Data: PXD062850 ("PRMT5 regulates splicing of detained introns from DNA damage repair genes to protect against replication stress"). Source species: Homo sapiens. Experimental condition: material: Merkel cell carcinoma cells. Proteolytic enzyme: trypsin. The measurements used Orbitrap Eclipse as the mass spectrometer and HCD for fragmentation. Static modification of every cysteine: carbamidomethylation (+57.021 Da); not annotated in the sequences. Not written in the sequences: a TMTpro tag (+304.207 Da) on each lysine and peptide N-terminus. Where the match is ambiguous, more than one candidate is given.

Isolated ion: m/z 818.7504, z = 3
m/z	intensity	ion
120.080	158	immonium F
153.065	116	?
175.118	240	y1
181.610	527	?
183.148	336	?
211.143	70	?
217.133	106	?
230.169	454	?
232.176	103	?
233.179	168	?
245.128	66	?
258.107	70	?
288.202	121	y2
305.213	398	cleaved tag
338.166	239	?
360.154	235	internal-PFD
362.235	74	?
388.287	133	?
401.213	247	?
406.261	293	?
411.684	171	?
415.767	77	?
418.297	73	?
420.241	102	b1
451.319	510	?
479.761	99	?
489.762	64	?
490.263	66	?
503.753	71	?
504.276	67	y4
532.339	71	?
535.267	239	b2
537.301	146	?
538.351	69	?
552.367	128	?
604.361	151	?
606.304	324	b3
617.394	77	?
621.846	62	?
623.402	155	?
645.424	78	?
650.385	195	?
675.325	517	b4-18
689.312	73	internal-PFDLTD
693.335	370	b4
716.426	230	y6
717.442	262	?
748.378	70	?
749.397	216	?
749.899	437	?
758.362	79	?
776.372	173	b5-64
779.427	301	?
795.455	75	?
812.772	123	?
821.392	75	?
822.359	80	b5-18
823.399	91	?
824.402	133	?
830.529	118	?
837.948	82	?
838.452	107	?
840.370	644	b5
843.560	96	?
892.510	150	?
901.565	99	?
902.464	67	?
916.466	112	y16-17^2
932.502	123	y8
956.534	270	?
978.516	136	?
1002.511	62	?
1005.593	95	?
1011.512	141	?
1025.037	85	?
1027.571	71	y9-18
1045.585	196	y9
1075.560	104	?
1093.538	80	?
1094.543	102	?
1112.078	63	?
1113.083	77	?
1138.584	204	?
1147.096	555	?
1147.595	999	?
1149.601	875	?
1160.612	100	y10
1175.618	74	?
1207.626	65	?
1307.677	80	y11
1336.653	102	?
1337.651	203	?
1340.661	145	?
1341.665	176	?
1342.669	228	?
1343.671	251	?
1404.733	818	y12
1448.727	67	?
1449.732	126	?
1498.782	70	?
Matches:
1. DDASM[Oxidation]PLPFDLTDIVSELR | 0.99
PTMs: oxidation on M5; Elemental formula: C101[13C]7H173N23[15N]2O37S; Calculated mass: 2453.2320 Da; Mass error: -1.1 ppm; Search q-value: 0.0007; Protein: Alpha-ketoglutarate-dependent dioxygenase FTO (FTO, Q9C0B1); Protein positions: 479-497; Taxon: Homo sapiens; Measured neutral mass: 2453.229 Da